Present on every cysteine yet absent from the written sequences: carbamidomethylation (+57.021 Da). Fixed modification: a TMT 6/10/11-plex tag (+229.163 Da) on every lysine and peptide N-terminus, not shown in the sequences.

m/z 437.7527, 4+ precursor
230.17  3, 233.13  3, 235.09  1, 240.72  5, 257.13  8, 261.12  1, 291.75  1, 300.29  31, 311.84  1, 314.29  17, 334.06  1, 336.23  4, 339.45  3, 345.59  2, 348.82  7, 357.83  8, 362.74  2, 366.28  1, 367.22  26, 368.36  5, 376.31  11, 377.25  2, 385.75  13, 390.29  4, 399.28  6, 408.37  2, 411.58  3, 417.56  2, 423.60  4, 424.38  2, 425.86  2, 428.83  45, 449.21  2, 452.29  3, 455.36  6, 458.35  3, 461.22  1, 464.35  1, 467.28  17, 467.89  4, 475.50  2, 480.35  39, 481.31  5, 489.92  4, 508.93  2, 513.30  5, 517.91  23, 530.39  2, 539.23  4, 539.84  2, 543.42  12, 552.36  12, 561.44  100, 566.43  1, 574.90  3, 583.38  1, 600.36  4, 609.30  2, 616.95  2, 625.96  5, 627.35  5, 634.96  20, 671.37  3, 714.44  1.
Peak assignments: 257.13: y(2)++ | 314.29: b(3)++ | 367.22: b(1) | 368.36: b(1) isotope | 376.31: y(1) | 377.25: y(1) isotope | 385.75: y(5)++ | 452.29: a(2) | 467.28: y(6)++ | 480.35: b(2) | 481.31: b(2) isotope | 489.92: b(6)++ | 513.30: y(2) | 517.91: y(7)++ | 552.36: y(8)-H2O++ | 561.44: y(8)++ | 574.90: b(8)++ | 600.36: y(3) | 627.35: b(3) | 634.96: y(9)++ | 671.37: y(4)
Best hit: HLFSTYVASHK - 99%
PTMs: only the fixed ones
Formula: C76[13C]8H128N18[15N]2O20
Monoisotopic mass: 1746.9823 Da
Intensity explained: 62%
Backbone bonds with an ion: 10 of 10
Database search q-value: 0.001
Precursor neutral mass: 1746.982 Da
Residues the ladder does not order: none

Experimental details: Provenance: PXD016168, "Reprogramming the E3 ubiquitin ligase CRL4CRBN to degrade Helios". Derived from Homo sapiens. Sample conditions: run type: fraction series; strain: Jurkat; material: cells; health: T-cell acute lymphoblastic leukemia cell line; time: 4 hours; tmt channels: vehicle (DMSO) x3, ALV1 1 µM, ALV2 1 µM; fraction: 4. Proteolytic enzyme: trypsin. MS instrument: Orbitrap Fusion Lumos | fragmentation: CID. Expect fragment mass errors of up to 0.5 m/z.